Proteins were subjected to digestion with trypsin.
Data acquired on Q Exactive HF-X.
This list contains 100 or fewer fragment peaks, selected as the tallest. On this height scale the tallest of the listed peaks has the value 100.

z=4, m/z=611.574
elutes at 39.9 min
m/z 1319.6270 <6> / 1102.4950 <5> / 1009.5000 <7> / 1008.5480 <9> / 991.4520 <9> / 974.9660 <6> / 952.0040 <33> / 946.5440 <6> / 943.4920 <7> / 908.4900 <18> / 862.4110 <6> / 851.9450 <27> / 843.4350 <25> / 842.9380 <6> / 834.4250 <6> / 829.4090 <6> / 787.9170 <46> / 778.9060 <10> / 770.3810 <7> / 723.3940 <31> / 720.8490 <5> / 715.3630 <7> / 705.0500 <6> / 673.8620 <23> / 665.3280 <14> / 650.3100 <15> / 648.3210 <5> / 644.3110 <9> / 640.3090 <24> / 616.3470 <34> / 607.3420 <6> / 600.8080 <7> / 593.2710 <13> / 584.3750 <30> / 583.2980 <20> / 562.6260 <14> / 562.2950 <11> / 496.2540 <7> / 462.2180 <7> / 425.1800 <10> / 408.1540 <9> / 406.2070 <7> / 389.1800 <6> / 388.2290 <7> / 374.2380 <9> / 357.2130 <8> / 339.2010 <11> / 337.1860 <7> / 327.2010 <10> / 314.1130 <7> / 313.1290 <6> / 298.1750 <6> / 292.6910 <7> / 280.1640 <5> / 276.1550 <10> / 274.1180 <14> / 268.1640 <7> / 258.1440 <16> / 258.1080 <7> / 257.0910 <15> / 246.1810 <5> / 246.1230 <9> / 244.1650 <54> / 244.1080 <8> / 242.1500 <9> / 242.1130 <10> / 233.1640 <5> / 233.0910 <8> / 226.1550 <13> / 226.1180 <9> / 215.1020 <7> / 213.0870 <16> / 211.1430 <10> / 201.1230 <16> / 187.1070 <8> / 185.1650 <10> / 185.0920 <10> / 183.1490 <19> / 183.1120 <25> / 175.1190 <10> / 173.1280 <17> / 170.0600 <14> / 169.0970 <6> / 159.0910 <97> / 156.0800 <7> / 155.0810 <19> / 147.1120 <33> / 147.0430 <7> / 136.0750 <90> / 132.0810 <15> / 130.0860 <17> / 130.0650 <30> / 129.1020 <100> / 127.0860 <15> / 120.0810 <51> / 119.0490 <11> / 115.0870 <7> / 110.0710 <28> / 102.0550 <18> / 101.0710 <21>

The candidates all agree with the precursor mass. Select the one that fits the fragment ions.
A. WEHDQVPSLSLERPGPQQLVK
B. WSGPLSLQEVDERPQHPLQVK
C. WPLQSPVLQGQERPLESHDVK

B

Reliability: 0.99
Peak assignments: 101.0710: Imm-Q | 102.0550: Imm-E | 110.0710: Imm-H | 129.1020: y1-H2O | 130.0860: y1-NH3 | 147.1120: y1 | 159.0910: Imm-W | 242.1130: internal SGP | 244.1650: y4++ | 246.1230: a2 | 246.1810: y2 | 268.1640: internal GPL | 274.1180: b2 | 280.1640: internal PLS-H2O | 292.6910: y5++ | 298.1750: internal PLS | 313.1290: b3-H2O | 339.2010: internal PLQ | 357.2130: y3-NH3 | 374.2380: y3 | 584.3750: y5 | 607.3420: y10-H2O++ | 616.3470: y10++ | 673.8620: y11++ | 705.0500: y18+++ | 723.3940: y12++ | 778.9060: y13-H2O++ | 787.9170: y13++ | 842.9380: y14-H2O++ | 843.4350: y14-NH3++ | 851.9450: y14++ | 908.4900: y15++ | 943.4920: y16-NH3++ | 946.5440: y8 | 952.0040: y16++ | 1008.5480: y17++